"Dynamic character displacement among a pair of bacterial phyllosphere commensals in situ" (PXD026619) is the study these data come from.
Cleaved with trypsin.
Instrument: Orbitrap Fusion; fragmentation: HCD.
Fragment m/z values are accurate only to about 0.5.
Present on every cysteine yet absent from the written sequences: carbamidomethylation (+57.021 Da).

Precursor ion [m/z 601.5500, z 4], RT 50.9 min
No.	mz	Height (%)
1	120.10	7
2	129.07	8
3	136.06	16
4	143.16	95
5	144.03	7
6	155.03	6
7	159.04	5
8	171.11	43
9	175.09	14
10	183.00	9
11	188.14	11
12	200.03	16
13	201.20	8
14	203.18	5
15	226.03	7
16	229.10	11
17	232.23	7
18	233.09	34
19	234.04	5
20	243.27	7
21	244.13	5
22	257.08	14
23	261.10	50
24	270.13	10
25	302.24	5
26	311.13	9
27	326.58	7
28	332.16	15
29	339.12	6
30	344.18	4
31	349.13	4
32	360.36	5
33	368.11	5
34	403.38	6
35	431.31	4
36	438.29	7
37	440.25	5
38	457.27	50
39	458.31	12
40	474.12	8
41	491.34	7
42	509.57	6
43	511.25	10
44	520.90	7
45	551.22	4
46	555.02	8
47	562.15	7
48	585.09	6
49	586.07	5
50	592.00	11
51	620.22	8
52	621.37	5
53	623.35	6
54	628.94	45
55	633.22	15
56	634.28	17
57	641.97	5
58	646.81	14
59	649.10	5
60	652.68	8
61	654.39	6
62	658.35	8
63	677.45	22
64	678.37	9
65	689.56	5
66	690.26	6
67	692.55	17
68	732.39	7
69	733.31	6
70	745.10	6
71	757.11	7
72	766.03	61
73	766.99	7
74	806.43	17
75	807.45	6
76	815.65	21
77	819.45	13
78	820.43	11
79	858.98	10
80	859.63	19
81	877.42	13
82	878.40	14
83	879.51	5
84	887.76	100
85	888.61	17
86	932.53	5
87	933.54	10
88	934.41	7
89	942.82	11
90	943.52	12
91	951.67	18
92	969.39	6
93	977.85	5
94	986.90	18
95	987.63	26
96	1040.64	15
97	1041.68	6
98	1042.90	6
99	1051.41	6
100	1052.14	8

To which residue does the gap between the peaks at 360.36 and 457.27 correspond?
Between the peaks lies a gap of 96.91, matching proline (P), for which the residue mass is 97.05.

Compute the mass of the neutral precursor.
2402.171 Da, the result of (m/z minus 1.00728) times 4.

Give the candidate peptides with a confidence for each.
- AVMEAQGSVFTNKYAEGYPGKR, very strong, 99%

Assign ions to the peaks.
887.76 y16++
143.16 a2
766.03 y13++
457.27 y4
171.11 b2
677.45 y6
815.65 y14++
951.67 y17++
986.90 y18++
692.55 y12++
806.43 y7
136.06 imm Y
1040.64 y9
175.09 y1
878.40 y16-H2O++
877.42 y8
458.31 y4 iso1
592.00 y16+++
229.10 y4++
858.98 y15++
678.37 y6 iso1
120.10 imm F
1041.68 y9 iso1
807.45 y7 iso1
641.97 y11++
440.25 y4-NH3
360.36 y3
302.24 b3
431.31 b4

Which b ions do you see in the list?
b2, b3 and b4.